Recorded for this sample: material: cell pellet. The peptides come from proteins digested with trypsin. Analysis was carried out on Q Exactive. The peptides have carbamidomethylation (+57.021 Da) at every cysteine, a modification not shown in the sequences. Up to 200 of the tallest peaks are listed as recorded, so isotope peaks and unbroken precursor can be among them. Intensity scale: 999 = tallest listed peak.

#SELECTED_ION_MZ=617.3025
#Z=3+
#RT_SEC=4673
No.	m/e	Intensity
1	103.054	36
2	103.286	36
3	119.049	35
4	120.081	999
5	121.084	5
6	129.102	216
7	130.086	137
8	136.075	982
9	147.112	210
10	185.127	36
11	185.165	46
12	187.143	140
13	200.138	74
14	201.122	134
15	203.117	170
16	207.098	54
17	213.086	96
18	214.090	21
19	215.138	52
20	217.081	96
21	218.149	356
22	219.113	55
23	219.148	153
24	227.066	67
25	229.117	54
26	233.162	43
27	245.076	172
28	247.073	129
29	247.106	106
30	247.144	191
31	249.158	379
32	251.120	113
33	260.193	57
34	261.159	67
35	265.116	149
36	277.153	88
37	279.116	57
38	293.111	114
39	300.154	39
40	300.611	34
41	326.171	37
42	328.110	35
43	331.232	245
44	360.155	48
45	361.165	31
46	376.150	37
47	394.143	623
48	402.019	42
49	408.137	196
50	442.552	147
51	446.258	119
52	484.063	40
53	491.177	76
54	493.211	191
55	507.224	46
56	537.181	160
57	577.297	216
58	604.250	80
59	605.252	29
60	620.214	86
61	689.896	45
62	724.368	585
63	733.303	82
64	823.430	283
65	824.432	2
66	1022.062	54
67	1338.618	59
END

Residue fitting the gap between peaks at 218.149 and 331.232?
Difference 113.083, in line with leucine or isoleucine (L/I) (residue mass 113.084).

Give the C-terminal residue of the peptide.
Lysine, i.e. K.

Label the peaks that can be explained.
147.11 → y1+ +K
218.15 → y2+ +A
331.23 → y3+ +I
446.26 → y4+ +D
577.30 → y5+ +M
724.37 → y6+ +F
823.43 → y7+ +V
277.15 → b2+ +IY
129.10 → y1-H2O+
130.09 → y1-NH3+
200.14 → y2-H2O+
201.12 → y2-NH3+
249.16 → a2+
185.13 → internal IA
187.14 → internal TI-CO
215.14 → internal TI
217.08 → internal ED-CO
219.15 → internal VF-CO
227.07 → internal ED-H2O
229.12 → internal DI
245.08 → internal ED
247.07 → internal MD
247.11 → internal YT-H2O
247.14 → internal VF
251.12 → internal FM-CO
265.12 → internal YT
279.12 → internal FM
293.11 → internal YE
300.15 → internal DIA
360.16 → internal MDI
394.14 → internal FMD
408.14 → internal YED
493.21 → internal VFMD
507.22 → internal FMDI
537.18 → internal YEDE
120.08 → immonium F
136.08 → immonium Y
121.08 → immonium F M+1
824.43 → y7+ M+1

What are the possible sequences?
IYEDEYTIVFMDIAK (confidence 0.99)

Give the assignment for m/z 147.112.
At m/z 147.112 the ion is y1+, which denotes the last residue (K), charge 1+.

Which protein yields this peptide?
HIT domain-containing protein (HMPREF9195_01414, A0AA87NSM5, Treponema medium), residues 19 to 33.

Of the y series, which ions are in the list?
y1, y2, y3, y4, y5, y6 and y7.